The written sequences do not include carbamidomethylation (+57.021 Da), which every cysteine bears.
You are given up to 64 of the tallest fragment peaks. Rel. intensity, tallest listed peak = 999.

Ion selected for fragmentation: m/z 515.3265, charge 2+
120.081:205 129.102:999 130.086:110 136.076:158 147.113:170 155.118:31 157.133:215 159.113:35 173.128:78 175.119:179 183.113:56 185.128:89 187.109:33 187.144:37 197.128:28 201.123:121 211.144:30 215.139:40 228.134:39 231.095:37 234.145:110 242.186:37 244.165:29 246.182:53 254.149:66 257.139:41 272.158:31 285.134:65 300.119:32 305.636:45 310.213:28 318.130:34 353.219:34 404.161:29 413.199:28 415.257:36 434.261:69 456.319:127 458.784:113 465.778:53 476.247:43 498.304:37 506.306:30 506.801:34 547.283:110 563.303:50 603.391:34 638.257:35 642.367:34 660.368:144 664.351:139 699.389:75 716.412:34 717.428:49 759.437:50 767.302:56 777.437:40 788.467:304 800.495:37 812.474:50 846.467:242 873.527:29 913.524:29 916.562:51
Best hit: IKANFPLVK (confidence 99%)
Modifications: none | Monoisotopic mass: 1028.6383 Da | Precursor mass error: +0.2 ppm | Explained intensity: 42% | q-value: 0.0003 | Protein: Polyamine aminopropyltransferase (speE, H9UE58) | Position in protein: 217-225 | Stretches of unproven order: P6-L7
Ions assigned:
mz,ion
129.102,y1-H2O
788.467,y7
120.081,imm F
147.113,y1
456.319,y4
458.784,y8++
130.086,y1-NH3
246.182,y2
916.562,y8
717.428,y6
242.186,b2
603.391,y5
310.213,internal PLV
Likely also present: CKDYAELTESISK/3 at m/z 515.25, with y2 234.145, b3 404.161, y4 434.261, y5 563.303, b5 638.257, y6 664.351, b6 767.302, y7 777.437

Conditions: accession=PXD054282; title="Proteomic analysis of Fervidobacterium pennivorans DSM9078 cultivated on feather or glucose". Species sampled: Fervidobacterium pennivorans DSM 9078. The sample: strain: DSM 9078; genome: CP003260. The proteins underwent trypsin digestion. The instrument in this experiment was Orbitrap Exploris 480.